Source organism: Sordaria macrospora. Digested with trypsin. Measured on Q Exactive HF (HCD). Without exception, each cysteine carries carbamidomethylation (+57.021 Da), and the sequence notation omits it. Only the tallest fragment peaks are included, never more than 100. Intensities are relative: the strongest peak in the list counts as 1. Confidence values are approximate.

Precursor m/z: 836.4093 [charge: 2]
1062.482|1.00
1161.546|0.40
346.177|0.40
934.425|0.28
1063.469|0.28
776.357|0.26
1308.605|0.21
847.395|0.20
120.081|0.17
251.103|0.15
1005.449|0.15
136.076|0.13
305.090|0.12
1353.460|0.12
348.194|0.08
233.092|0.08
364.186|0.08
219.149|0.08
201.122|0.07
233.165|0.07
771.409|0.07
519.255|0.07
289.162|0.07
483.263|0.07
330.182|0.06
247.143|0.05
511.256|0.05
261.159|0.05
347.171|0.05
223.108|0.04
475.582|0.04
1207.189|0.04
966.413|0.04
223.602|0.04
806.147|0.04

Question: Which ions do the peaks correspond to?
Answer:
- 120.081: F immonium
- 136.076: Y immonium
- 201.122: SL internal
- 219.149: FV-CO internal
- 223.108: a2+
- 233.092: b2-H2O+
- 233.165: LF-CO internal
- 247.143: FV internal
- 251.103: b2+
- 261.159: LF internal
- 289.162: y2+
- 330.182: SLF-H2O internal
- 346.177: b3-H2O+
- 348.194: SLF internal
- 364.186: b3+
- 483.263: a4+
- 511.256: b4+
- 519.255: y4+
- 776.357: y7+
- 847.395: y8+
- 934.425: y9+
- 1005.449: y10+
- 1062.482: y11+
- 1161.546: y12+
- 1308.605: y13+

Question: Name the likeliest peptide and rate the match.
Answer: YSLFVGASAGAETENR (prob. 99%)

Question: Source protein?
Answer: Acetyl-CoA hydrolase (SMACR_09176, A0A8S8ZFY2), residues 72 to 87.